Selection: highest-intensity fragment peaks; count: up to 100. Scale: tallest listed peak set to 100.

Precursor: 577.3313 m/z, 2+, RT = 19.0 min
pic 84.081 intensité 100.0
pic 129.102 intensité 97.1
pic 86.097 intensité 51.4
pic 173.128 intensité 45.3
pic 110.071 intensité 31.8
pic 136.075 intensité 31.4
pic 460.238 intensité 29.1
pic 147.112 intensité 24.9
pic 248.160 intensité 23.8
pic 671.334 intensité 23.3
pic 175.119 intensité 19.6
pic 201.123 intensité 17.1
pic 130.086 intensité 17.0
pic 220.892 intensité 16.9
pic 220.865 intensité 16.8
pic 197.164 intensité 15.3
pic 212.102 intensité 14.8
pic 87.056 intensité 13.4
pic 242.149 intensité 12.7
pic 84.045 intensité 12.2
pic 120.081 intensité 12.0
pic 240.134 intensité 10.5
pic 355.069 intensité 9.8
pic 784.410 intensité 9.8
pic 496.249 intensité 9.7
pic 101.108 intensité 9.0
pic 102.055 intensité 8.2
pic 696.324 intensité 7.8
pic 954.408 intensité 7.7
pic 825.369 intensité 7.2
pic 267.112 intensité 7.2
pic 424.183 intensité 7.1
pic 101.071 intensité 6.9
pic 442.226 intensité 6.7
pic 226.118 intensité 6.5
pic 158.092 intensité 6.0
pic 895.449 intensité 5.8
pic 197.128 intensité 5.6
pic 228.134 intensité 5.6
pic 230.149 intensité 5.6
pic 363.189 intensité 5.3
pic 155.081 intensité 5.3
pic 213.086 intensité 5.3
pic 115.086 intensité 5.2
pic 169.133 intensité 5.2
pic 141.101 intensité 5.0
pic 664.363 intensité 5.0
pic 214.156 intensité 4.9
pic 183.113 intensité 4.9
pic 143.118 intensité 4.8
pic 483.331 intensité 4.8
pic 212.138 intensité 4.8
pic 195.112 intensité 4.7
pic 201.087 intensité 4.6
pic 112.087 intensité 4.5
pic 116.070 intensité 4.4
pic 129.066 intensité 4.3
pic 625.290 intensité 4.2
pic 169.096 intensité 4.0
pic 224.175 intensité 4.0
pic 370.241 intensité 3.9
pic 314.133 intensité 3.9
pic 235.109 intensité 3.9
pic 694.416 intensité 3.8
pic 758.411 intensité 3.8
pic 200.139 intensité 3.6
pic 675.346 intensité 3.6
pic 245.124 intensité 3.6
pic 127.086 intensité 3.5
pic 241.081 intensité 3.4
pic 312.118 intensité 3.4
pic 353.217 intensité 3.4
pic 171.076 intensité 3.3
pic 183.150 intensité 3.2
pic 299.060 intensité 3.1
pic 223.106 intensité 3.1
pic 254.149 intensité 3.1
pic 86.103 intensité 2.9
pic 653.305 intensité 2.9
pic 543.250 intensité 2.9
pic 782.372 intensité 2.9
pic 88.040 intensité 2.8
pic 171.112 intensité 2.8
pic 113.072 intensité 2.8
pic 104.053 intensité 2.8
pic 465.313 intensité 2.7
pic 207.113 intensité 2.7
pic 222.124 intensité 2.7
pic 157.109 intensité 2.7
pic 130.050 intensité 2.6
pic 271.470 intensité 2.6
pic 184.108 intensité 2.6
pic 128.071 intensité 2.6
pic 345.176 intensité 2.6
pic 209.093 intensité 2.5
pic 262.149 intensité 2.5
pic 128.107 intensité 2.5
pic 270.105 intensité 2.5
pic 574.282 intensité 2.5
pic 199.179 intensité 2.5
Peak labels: [(147.112, "y1 +K"), (248.160, "y2 +T"), (363.189, "y3 +D"), (460.238, "y4 +P"), (574.282, "y5 +N"), (671.334, "y6 +P"), (784.410, "y7 +L"), (370.241, "b3 +KIQ"), (483.331, "b4 +L"), (694.416, "b6 +PN"), (129.102, "y1-H2O"), (130.086, "y1-NH3"), (230.149, "y2-H2O"), (345.176, "y3-H2O"), (442.226, "y4-H2O"), (895.449, "y8-NH3"), (224.175, "b2-H2O"), (353.217, "b3-NH3"), (465.313, "b4-H2O"), (101.108, "a1"), (314.133, "PDT internal"), (424.183, "PNPD internal"), (84.045, "imm(Q-NH3)"), (84.081, "imm(K-NH3)"), (86.097, "imm(L/I)"), (87.056, "imm(N)"), (88.040, "imm(D)"), (101.071, "imm(Q)")]
Candidate: KIQLPNPDTK (confidence 99%)
Formula: C51H88N14O16
Calculated mass: 1152.6503 Da
Share of listed intensity explained: 49%
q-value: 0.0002
Protein: 26S proteasome regulatory subunit 4 homolog (PF3D7_1008400, Q8IJW0)
Taxon: Plasmodium falciparum
Measured neutral mass: 1152.648 Da
Stretches of unproven order: K1-Q3

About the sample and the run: The sample was prepared from Plasmodium falciparum 3D7. Sample conditions: genotype: episomal PfRbx1-myc expression; treatment: Myc-Trap immunoprecipitation; extract: anti-Myc immunoprecipitate eluate. Peptides were produced with trypsin as the protease. Instrument: Q Exactive HF, HCD.